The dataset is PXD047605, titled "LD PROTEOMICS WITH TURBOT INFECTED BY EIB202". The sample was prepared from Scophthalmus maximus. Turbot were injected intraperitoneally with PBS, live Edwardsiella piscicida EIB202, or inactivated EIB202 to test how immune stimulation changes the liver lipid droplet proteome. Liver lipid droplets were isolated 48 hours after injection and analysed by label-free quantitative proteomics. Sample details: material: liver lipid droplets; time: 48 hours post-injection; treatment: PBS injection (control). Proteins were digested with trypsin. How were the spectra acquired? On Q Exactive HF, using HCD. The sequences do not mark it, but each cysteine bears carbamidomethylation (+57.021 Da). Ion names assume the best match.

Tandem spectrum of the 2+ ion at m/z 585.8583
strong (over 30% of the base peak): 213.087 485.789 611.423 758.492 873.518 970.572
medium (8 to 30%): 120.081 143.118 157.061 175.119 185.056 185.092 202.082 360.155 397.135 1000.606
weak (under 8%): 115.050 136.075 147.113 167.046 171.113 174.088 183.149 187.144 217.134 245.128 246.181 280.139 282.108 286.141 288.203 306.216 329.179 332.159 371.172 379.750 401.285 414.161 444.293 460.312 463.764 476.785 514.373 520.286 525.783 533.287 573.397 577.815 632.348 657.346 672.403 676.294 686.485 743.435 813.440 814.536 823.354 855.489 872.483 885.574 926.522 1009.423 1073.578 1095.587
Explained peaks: 143.12 is a2 | 147.11 is y1 | 171.11 is b2 | 246.18 is y2 | 286.14 is b3 | 460.31 is y4 | 573.40 is y5 | 686.49 is y6 | 814.54 is y7 | 885.57 is y8 | 1000.61 is y9
Shortlist:
#1 AVDAQLLTLVK 0.90
Calculated mass: 1169.7020 Da
Mass error: +0.1 ppm
Explained intensity: 11%
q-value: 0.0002
Measured neutral mass: 1169.702 Da
Stretches of unproven order: A1-V2, T8-L9
Likely also present: SNPDFPILIR, 2+, precursor 586.33. Ions: 175.12 is y1 | 202.08 is b2 | 288.20 is y2 | 401.29 is y3 | 414.16 is b4 | 514.37 is y4 | 611.42 is y5 | 758.49 is y6 | 873.52 is y7 | 970.57 is y8